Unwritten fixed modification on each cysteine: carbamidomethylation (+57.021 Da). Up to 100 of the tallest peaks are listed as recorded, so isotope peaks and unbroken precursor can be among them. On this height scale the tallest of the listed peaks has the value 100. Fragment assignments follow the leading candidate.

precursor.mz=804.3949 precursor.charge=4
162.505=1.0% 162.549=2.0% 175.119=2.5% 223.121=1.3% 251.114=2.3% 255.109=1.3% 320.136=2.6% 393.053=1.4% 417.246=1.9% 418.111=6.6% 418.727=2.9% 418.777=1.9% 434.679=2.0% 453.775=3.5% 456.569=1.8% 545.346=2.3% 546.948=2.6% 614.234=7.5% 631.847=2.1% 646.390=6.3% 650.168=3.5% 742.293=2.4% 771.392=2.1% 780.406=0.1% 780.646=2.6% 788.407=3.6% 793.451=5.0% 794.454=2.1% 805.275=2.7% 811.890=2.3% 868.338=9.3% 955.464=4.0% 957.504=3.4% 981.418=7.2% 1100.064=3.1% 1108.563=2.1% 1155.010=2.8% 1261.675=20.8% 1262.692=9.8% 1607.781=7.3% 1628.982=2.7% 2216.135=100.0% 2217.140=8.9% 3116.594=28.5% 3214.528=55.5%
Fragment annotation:
y1+ +R 175.119
y3+ +LE 417.246
y4+ +K 545.346
y5+ +T 646.390
y6+ +F 793.451
y7++ +L 453.775
y10+ +PEE 1261.675
y19+ 2216.135
y19++ 1108.563
b2+ +[+42.0106]-AH 251.114
b3+ +S[+79.9663] 418.111
b5+ +PV 614.234
b6+ +Q 742.293
b21++ 1155.010
y16-NH3++ 957.504
y19-NH3++ 1100.064
b3-H3PO4+ 320.136
b8-H2O+ 868.338
b9-H2O+ 981.418
b15-H3PO4++ 771.392
a2+ 223.121
precursor++ 1607.781
y6+ 13C 794.454
y19+ 13C 2217.140
Assignment: [+42.0106]-AHS[+79.9663]PVQGSLPGMQNLKADPEELFTKLER
Match confidence: fairly confident, 90%
Molecular formula: C137H221N38O47PS
Precursor error: -0.8 ppm
Share of listed intensity explained: 61%
Backbone bonds with an ion: 12 of 27

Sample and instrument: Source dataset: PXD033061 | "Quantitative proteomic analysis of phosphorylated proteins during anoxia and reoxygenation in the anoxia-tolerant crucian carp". In terms of species, the sample is from Carassius carassius. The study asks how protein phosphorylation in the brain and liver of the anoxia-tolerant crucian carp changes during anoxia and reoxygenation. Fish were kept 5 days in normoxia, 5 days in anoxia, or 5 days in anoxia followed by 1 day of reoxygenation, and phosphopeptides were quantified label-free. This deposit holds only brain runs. For digestion, trypsin was used. Data acquired on Q Exactive.